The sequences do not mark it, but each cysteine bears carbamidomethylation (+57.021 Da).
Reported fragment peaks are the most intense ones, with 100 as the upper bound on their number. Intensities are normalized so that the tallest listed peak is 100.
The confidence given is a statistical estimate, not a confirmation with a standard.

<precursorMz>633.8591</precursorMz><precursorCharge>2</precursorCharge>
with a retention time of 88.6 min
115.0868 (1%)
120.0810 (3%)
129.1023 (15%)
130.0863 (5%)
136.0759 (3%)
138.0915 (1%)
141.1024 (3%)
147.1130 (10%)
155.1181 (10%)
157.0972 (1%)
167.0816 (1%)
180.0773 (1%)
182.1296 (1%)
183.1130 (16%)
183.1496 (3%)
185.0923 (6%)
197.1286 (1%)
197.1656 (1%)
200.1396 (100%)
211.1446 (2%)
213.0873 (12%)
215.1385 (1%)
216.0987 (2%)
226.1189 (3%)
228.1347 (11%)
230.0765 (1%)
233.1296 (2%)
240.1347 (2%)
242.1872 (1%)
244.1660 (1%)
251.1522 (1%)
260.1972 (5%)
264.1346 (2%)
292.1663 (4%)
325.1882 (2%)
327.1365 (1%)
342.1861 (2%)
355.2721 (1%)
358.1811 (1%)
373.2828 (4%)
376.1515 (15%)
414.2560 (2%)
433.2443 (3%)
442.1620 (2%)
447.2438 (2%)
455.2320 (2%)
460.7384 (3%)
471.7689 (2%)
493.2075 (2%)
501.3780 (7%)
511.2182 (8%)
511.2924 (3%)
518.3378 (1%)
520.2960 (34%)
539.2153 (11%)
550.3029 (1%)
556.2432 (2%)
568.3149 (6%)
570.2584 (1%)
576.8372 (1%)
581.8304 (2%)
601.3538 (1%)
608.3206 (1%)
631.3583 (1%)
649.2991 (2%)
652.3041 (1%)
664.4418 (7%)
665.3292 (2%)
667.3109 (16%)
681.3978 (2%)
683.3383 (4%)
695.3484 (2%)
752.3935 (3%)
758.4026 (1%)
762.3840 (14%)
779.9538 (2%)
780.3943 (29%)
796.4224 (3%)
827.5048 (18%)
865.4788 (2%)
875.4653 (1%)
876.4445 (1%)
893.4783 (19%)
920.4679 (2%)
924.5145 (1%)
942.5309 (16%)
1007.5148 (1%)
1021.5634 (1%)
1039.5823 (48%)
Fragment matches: 147.1130 [y_1], 260.1972 [y_2], 373.2828 [y_3], 501.3780 [y_4], 664.4418 [y_5], 827.5048 [y_6], 414.2560 [y_6(2+)], 942.5309 [y_7], 471.7689 [y_7(2+)], 1039.5823 [y_8], 520.2960 [y_8(2+)], 576.8372 [y_9(2+)], 228.1347 [b_2], 325.1882 [b_3], 1007.5148 [b_8], 129.1023 [y_1-18], 130.0863 [y_1-17], 242.1872 [y_2-18], 355.2721 [y_3-18], 924.5145 [y_7-18], 511.2924 [y_8-18(2+)], 200.1396 [a_2], 183.1496 [internal-LP-28], 185.0923 [internal-PD-28], 211.1446 [internal-LP], 213.0873 [internal-PD], 292.1663 [internal-YK], 327.1365 [internal-YY], 376.1515 [internal-PDY], 442.1620 [internal-DYY], 455.2320 [internal-YYK], 518.3378 [internal-YKII], 539.2153 [internal-PDYY], 568.3149 [internal-YYKI], 570.2584 [internal-DYYK], 667.3109 [internal-PDYYK], 780.3943 [internal-PDYYKI], 136.0759 [immonium Y]
Call: NLPDYYKIIK
Confidence in the match: 99%
Alternatives: -
Mods: none
Chemical formula: C61H95N13O16
Calculated monoisotopic mass: 1265.7020 Da
Error: +1.3 ppm
Share of listed intensity explained: 73%
Precursor neutral mass: 1265.704 Da
Termini: one end was not made by the enzyme
Residues the ladder does not order: none

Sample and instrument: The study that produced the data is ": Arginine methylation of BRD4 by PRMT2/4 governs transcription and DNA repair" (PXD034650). The sample was sourced from Homo sapiens. enzyme=trypsin. The mass spectrometer used was Orbitrap Fusion Lumos, with HCD as the fragmentation method.